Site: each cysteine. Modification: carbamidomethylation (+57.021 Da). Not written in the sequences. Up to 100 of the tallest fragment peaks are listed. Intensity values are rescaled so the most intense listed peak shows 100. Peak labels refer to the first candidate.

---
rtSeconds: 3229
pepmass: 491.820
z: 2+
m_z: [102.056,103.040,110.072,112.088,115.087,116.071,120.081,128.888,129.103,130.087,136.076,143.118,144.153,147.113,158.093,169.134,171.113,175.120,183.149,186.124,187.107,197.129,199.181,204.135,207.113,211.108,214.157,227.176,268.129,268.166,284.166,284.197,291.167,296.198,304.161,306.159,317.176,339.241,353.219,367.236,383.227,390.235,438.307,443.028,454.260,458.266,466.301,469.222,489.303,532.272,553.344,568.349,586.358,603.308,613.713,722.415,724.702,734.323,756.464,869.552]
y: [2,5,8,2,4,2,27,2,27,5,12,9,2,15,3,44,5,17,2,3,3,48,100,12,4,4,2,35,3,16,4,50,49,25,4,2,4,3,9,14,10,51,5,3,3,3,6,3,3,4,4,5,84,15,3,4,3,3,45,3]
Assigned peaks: y1 at 147.113 | y2 at 204.135 | y3 at 291.167 | y4 at 390.235 | y5 at 489.303 | y6 at 586.358 | y8 at 756.464 | y9 at 869.552 | b2 at 227.176 | b3 at 284.197 | y1-H2O at 129.103 | y1-NH3 at 130.087 | y2-H2O at 186.124 | y2-NH3 at 187.107 | y6-H2O at 568.349 | a2 at 199.181 | int(LG-CO) at 143.118 | int(PV-CO) at 169.134 | int(LG) at 171.113 | int(PV) at 197.129 | int(GLP) at 268.166 | int(PVV) at 296.198 | int(GLPV) at 367.236 | int(PVVS) at 383.227
Candidates, best first:
1. ILGLPVVSGK: 0.99
Modified residues: none; Calculated monoisotopic mass: 981.6223 Da; Matched intensity: 78%; Cleavages seen: 9 of 9; From protein: 5-formyltetrahydrofolate cyclo-ligase (FUT82_08360, A0A0B7GVG8); Protein positions: 78-87; Precursor neutral mass: 981.625 Da; Residues the ladder does not order: none

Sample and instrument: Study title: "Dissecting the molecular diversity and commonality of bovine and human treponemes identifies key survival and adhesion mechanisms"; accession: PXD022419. Sample details: material: cell pellet. Cleaved with trypsin. Instrument = Q Exactive.